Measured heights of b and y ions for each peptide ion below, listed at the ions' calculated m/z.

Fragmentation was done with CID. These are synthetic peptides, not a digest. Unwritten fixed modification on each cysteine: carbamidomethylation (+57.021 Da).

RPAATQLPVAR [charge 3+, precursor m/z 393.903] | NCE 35
127.584 1 b2++
173.116 1 y3++
175.119 1 y1
198.621 1 b4++
221.642 41 y4++
246.156 3 y2
249.145 2 b5++
254.161 1 b2
278.184 8 y5++
325.198 1 b3
342.214 3 y6++
345.224 4 y3
392.737 1 y7++
396.235 1 b4
418.243 2 b8++
428.256 1 y8++
442.277 100 y4
463.775 1 y9++
467.777 4 b9++
497.283 3 b5
503.296 1 b10++
512.301 1 y10++
555.361 12 y5
625.342 21 b6
683.420 1 y6
738.426 12 b7
784.468 1 y7

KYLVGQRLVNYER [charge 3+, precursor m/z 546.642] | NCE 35
175.119 2 y1
203.128 1 b3++
234.116 1 y3++
281.173 1 b5++
291.138 1 y4++
292.166 2 b2
304.162 1 y2
345.203 1 b6++
397.214 1 y6++
405.250 1 b3
423.253 1 b7++
467.225 1 y3
475.264 1 y7++
479.795 1 b8++
504.318 3 b4
529.329 2 b9++
539.294 1 y8++
561.340 1 b5
567.804 18 y9++
581.268 3 y4
586.351 1 b10++
617.339 37 y10++
667.883 1 b11++
673.881 100 y11++
680.336 1 y5
689.398 1 b6
732.404 5 b12++
755.412 94 y12++
793.420 1 y6
845.499 1 b7
958.583 1 b8
1057.652 1 b9
1077.580 1 y8
1346.754 1 y11

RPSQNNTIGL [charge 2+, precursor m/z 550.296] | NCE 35
189.123 19 y2
254.161 8 b2
292.151 1 b5++
302.207 8 y3
341.193 1 b3
349.172 1 b6++
399.696 27 b7++
403.255 3 y4
456.238 100 b8++
469.252 3 b4
484.749 62 b9++
517.298 2 y5
583.295 2 b5
631.341 1 y6
697.338 5 b6
759.400 1 y7
798.385 32 b7
846.432 5 y8
911.469 63 b8
943.484 1 y9
968.491 8 b9

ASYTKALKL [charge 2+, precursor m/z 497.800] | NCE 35
159.076 10 b2
222.663 1 y4++
260.197 30 y2
276.145 1 b5++
286.710 1 y5++
322.140 3 b3
337.234 3 y6++
373.281 8 y3
418.766 100 y7++
423.187 50 b4
432.253 44 b8++
444.318 27 y4
462.282 76 y8++
551.282 6 b5
572.413 33 y5
622.320 13 b6
673.461 57 y6
735.404 84 b7
836.524 38 y7
863.499 16 b8
923.556 3 y8

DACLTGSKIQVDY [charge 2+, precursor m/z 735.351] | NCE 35
297.108 25 y2
347.102 10 b3
383.211 1 y6++
396.177 10 y3
417.195 1 b8++
455.237 1 y8++
460.186 7 b4
473.737 2 b9++
524.235 15 y4
537.766 27 b10++
561.234 14 b5
562.303 4 y10++
587.300 46 b11++
618.255 5 b6
637.319 20 y5
642.319 10 y11++
644.814 100 b12++
677.837 3 y12++
705.287 10 b7
765.414 10 y6
833.382 16 b8
852.446 8 y7
909.468 26 y8
946.466 34 b9
1074.525 40 b10
1123.599 5 y10
1173.593 58 b11
1283.630 1 y11
1288.620 3 b12
1354.667 1 y12